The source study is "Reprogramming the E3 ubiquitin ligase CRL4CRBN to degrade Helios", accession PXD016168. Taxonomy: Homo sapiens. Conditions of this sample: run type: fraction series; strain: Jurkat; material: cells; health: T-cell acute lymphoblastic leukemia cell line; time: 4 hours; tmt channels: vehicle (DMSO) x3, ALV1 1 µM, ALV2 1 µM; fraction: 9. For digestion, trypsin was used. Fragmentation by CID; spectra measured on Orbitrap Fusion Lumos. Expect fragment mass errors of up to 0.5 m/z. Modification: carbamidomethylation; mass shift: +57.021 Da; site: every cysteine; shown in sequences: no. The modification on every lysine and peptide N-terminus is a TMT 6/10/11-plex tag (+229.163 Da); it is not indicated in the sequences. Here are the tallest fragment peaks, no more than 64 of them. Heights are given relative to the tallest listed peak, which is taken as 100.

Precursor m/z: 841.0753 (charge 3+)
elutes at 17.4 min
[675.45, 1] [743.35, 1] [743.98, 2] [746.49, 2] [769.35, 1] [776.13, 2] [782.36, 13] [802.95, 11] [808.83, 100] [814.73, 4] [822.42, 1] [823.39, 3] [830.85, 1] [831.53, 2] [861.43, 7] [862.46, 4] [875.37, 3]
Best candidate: GSQEDDPAATQRPPS[Phospho]NGGAK (prob. 80%)
Precursor neutral mass: 2520.204 Da
Fragment assignments:
782.36 → y13²⁺ or y14-H3PO4²⁺
808.83 → prec-H3PO4³⁺
861.43 → b6
862.46 → b6+i
875.37 → b15-H3PO4²⁺